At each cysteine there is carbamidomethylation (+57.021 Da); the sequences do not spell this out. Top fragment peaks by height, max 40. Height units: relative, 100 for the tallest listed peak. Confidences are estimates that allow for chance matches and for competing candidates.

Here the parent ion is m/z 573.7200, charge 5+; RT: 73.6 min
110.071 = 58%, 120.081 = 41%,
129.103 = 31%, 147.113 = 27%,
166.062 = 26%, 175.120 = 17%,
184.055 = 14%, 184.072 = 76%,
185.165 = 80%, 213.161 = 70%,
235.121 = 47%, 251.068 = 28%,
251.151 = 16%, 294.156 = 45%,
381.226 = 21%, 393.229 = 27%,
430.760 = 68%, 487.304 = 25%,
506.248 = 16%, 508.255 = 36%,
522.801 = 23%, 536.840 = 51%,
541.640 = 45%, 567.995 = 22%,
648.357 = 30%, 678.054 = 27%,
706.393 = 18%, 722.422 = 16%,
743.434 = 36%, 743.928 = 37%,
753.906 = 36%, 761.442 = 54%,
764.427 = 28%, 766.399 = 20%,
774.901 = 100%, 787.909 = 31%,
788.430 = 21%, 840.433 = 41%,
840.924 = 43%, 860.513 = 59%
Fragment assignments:
* 147.113 = y1
* 648.357 = y6
* 761.442 = y7
* 381.226 = y7++
* 860.513 = y8
* 430.760 = y8++
* 487.304 = y9++
* 536.840 = y10++
* 294.156 = b2
* 393.229 = b3
* 508.255 = b4
* 774.901 = b13++
* 840.433 = b14++
* 766.399 = b13-NH3++
* 129.103 = a1
* 185.165 = internal-IV-CO
* 213.161 = internal-IV
* 251.151 = internal-HL
* 110.071 = imm. H
* 120.081 = imm. F
Assignment: [Carbamyl]-LHVDPENFRLLGNMIVIVLGHHLGK
Confidence: 40%
Lower-ranked matches: n/a
Observed mass: 2863.564 Da

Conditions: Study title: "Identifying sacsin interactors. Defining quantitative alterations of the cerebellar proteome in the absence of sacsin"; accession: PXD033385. Species in the dataset: Homo sapiens and Mus musculus. Proteolysis: trypsin. Dissociation method: HCD.